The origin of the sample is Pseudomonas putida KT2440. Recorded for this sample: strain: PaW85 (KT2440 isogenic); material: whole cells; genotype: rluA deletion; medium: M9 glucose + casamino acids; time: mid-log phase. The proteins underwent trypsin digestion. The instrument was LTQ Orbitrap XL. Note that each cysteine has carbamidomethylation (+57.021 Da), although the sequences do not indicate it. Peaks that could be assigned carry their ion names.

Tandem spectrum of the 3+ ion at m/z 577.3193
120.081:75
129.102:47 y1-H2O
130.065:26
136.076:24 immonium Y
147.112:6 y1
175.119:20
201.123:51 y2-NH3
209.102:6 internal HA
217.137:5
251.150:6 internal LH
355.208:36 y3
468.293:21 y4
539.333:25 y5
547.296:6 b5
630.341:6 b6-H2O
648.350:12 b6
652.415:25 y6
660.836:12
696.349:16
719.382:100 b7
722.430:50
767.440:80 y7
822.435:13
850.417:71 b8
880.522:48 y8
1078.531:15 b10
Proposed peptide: GRYAVTAMLDLALHAK (99%)
Monoisotopic mass: 1728.9345 Da
Matched intensity: 73%
Cleavages seen: 10 of 15
Protein match: DNA-binding transcriptional dual regulator 2Fe-2S cluster IscR (iscR, Q88PK9)
Protein positions: 7-22
Species: Pseudomonas putida
Precursor neutral mass: 1728.936 Da
Order taken from the database: G1-V5, H14-A15